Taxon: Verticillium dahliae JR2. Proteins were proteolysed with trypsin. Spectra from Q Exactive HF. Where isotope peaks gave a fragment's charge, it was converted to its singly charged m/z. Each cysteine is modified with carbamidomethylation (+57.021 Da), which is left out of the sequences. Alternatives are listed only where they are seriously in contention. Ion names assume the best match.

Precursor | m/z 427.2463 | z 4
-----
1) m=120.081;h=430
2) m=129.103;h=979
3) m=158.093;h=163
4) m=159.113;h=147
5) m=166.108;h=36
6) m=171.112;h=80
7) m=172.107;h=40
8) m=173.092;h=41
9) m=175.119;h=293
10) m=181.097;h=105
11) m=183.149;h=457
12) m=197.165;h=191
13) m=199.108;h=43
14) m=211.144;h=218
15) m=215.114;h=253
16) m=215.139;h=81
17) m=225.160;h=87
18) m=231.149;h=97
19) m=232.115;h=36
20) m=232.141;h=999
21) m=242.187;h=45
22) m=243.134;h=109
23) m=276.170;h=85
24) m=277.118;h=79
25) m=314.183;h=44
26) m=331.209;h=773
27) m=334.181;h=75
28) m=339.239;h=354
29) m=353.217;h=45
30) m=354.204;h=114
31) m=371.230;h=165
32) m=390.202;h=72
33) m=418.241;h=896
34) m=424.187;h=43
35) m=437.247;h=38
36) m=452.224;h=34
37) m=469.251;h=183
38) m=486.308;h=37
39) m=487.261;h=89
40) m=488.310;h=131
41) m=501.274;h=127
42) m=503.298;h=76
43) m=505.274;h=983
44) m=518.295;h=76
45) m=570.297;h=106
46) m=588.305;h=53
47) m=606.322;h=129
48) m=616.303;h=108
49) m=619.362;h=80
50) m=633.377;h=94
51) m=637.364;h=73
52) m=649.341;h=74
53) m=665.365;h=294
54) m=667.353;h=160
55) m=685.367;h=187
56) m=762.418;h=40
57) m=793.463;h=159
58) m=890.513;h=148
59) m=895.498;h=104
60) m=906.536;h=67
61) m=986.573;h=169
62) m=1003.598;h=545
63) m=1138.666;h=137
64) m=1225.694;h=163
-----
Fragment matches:
175.119,y1 +R
232.141,y2 +G
331.209,y3 +V
166.108,y3++
418.241,y4 +S
505.274,y5 +S
606.322,y6 +T
242.187,b2 +KI
371.230,b3 +E
518.295,b4 +F
665.365,b5 +F
793.463,b6 +K
890.513,b7 +P
1003.598,b8 +L
158.093,y1-NH3
215.114,y2-NH3
314.183,y3-NH3
487.261,y5-H2O
588.305,y6-H2O
685.367,y7-H2O
895.498,y9-H2O
225.160,b2-NH3
353.217,b3-H2O
354.204,b3-NH3
501.274,b4-NH3
437.247,b7-NH3++
986.573,b8-NH3
171.112,int. PT-CO
181.097,int. PT-H2O
183.149,int. PL-CO
199.108,int. PT
211.144,int. PL
215.139,int. IE-CO
243.134,int. IE
276.170,int. FK
277.118,int. EF
339.239,int. KPL
390.202,int. IEF
424.187,int. EFF
486.308,int. FKPL
120.081,imm(F)
Assignment: KIEFFKPLPTSSVGR, 99%
Modified residues: none
Elemental formula: C80H128N20O21
Matched intensity: 75%
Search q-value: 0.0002
Protein match: MaoC-like domain-containing protein (BJF96_g7838, A0AA44WEB5)
Protein's organism: Verticillium dahliae